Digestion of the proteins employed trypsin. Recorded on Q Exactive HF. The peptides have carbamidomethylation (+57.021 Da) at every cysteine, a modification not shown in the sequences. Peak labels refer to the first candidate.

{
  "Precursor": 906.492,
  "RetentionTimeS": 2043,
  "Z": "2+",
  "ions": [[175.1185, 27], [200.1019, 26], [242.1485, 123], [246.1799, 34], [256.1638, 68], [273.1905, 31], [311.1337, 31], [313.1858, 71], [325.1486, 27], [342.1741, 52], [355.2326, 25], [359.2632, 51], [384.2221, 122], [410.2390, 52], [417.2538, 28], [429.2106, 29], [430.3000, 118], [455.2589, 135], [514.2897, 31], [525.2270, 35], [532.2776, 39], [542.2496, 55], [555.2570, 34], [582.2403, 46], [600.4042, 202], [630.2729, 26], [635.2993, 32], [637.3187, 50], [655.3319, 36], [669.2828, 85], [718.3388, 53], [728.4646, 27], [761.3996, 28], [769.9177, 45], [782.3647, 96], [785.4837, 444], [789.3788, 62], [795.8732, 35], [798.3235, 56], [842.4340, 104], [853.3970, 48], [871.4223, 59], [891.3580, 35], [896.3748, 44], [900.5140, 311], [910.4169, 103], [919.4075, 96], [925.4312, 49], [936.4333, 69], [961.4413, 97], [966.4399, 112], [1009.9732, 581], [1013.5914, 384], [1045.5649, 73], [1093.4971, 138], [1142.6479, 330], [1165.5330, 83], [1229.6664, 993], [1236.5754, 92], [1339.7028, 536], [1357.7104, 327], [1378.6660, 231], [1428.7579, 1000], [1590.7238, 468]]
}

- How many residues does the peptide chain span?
  The peptide has 18 residues.

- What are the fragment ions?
  int QA = 200.1019; int LQ = 242.1485; y2 = 246.1799; b3 = 256.1638; int ALQ = 313.1858; int GLAL = 355.2326; y3 = 359.2632; b4 = 384.2221; y4 = 430.3000; b5 = 455.2589; y6 = 600.4042; y7 = 728.4646; b8-NH3 = 782.3647; y8 = 785.4837; y9 = 900.5140; y10 = 1013.5914; y12 = 1229.6664; y13-H2O = 1339.7028; y14 = 1428.7579

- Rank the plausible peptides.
  AALQAQSELDGQGLALVK
Conf.: secure
Other possibilities: none

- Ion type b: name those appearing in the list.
  b3, b4 and b5.